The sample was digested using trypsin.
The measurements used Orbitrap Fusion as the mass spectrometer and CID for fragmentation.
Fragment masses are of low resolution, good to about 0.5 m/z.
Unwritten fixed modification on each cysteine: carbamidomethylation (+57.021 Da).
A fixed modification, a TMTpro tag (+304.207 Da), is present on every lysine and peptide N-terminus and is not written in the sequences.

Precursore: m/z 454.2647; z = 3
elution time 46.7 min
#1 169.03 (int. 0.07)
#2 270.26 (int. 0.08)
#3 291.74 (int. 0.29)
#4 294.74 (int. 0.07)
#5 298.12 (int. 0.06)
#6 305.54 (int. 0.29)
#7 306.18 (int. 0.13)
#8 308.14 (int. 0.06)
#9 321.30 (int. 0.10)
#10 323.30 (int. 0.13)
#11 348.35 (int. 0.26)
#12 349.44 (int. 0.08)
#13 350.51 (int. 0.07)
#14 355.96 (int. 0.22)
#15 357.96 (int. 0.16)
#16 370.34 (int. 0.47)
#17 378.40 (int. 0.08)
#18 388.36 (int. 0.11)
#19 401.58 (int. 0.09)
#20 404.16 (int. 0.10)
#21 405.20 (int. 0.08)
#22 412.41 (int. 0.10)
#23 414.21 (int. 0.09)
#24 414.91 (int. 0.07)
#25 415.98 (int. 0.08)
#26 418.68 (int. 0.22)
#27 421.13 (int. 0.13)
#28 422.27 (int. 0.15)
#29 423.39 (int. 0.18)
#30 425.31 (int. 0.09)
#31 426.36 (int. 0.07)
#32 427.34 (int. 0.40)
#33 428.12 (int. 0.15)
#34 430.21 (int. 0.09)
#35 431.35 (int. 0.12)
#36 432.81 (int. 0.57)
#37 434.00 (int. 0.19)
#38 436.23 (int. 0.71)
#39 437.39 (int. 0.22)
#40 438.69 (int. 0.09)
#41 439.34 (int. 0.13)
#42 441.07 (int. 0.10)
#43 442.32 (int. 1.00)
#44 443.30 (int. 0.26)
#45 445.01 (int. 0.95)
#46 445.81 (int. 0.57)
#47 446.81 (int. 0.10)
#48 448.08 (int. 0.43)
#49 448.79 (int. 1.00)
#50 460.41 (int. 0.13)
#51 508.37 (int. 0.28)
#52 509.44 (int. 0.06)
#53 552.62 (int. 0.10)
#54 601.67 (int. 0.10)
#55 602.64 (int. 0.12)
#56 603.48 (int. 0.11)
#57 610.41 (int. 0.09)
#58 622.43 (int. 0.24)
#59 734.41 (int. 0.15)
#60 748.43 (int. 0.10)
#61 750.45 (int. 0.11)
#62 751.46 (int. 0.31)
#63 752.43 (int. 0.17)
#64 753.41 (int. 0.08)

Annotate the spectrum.
270.26  b2²⁺
370.34  b4²⁺
427.34  b5²⁺
442.32  b1
443.30  b1 iso1
460.41  y6²⁺
508.37  y2
509.44  y2 iso1
610.41  b3
622.43  y3
751.46  y4
752.43  y4 iso1

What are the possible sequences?
HPAENGK
Certainty: 0.90

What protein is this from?
Beta-2-microglobulin (B2M, P61769), residues 33 to 39.

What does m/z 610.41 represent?
m/z 610.41 represents b3, namely the first 3 residues (HPA), charge 1+.

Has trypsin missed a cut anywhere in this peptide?
Missed sites: 0.

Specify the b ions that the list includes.
b1, b2, b3, b4 and b5.